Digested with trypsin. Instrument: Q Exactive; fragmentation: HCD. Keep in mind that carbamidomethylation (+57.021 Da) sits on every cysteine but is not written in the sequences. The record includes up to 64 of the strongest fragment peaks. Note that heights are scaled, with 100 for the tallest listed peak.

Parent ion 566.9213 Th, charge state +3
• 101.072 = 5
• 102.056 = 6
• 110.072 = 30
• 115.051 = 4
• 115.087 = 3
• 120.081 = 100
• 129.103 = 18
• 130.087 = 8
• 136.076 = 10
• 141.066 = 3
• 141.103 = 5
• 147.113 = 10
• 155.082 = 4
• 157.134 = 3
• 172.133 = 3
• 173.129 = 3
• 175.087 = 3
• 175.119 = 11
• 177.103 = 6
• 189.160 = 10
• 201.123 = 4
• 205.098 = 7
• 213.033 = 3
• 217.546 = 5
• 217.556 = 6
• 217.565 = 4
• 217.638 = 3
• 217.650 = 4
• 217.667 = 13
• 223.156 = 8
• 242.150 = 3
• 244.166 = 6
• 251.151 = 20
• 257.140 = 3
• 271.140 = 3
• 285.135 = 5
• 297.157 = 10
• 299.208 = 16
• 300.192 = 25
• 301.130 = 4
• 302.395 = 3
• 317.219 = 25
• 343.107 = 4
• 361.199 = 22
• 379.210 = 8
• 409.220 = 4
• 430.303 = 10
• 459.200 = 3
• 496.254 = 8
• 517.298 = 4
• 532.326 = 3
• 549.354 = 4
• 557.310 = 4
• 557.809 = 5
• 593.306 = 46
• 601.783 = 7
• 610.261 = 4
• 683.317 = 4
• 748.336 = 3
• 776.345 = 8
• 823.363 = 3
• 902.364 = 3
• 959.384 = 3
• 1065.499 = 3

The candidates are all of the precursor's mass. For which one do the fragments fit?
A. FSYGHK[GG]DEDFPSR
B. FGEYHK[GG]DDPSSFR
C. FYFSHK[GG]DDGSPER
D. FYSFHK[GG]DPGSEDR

B. A count of matched b and y ions gives 2 for A, 11 for B, 2 for C and 2 for D.

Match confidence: 99%
Peak identities: y1+ (175.12) | y3+ (409.22) | y4+ (496.25) | y5+ (593.31) | y5++ (297.16) | y7+ (823.36) | y8+ (1065.50) | y9++ (601.78) | y10++ (683.32) | y12++ (776.35) | b2+ (205.10) | a2+ (177.10) | int. YH (301.13) | int. HK[GG]DD (610.26) | Imm-E (102.06) | Imm-H (110.07) | Imm-F (120.08) | Imm-Y (136.08)